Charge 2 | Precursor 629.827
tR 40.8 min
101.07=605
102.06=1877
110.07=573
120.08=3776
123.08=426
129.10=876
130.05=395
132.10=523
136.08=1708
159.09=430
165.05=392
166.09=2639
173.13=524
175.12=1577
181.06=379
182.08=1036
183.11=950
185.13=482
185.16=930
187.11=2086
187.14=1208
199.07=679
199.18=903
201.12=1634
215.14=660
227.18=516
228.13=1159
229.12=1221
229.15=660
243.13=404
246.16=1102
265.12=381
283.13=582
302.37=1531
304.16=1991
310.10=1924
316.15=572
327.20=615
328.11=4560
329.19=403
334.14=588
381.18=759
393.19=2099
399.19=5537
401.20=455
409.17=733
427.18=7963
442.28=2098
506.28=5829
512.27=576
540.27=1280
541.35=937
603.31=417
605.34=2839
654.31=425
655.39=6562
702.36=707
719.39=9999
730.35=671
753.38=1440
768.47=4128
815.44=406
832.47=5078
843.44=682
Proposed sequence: [-17.0265]-QSEVINVLM[+15.9949]AR
ID confidence: 0.99
Could also be: nothing close
Modifications: cyclisation to pyroglutamate on the N-terminus and oxidation on M9
Calculated monoisotopic mass: 1257.6387 Da
Explained intensity: 72%
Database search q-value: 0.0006
Observed mass: 1257.639 Da
Stretches of unproven order: Q1-S2
Matched peaks:
101.07=605 <Imm-Q>
102.06=1877 <Imm-E>
110.07=573 <unknown>
120.08=3776 <unknown>
123.08=426 <unknown>
129.10=876 <unknown>
130.05=395 <unknown>
132.10=523 <unknown>
136.08=1708 <unknown>
159.09=430 <unknown>
165.05=392 <unknown>
166.09=2639 <unknown>
173.13=524 <unknown>
175.12=1577 <y1+>
181.06=379 <b2-H2O+>
182.08=1036 <unknown>
183.11=950 <unknown>
185.13=482 <unknown>
185.16=930 <unknown>
187.11=2086 <unknown>
187.14=1208 <unknown>
199.07=679 <b2+>
199.18=903 <unknown>
201.12=1634 <int. EV-CO>
215.14=660 <unknown>
227.18=516 <unknown>
228.13=1159 <int. IN>
229.12=1221 <int. EV>
229.15=660 <unknown>
243.13=404 <unknown>
246.16=1102 <y2+>
265.12=381 <unknown>
283.13=582 <unknown>
302.37=1531 <unknown>
304.16=1991 <unknown>
310.10=1924 <b3-H2O+>
316.15=572 <int. SEV>
327.20=615 <int. VIN>
328.11=4560 <b3+>
329.19=403 <y3-CH4SO+>
334.14=588 <unknown>
381.18=759 <unknown>
393.19=2099 <y3+>
399.19=5537 <a4+>
401.20=455 <unknown>
409.17=733 <b4-H2O+>
427.18=7963 <b4+>
442.28=2098 <y4-CH4SO+>
506.28=5829 <y4+>
512.27=576 <a5+>
540.27=1280 <b5+>
541.35=937 <y5-CH4SO+>
603.31=417 <unknown>
605.34=2839 <y5+>
654.31=425 <b6+>
655.39=6562 <y6-CH4SO+>
702.36=707 <y6-NH3+>
719.39=9999 <y6+>
730.35=671 <unknown>
753.38=1440 <b7+>
768.47=4128 <y7-CH4SO+>
815.44=406 <y7-NH3+>
832.47=5078 <y7+>
843.44=682 <unknown>

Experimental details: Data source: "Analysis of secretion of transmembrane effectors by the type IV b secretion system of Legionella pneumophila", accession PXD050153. Material from Legionella pneumophila was analysed. Enzymatic digestion was performed using trypsin. Acquired on Q Exactive with HCD.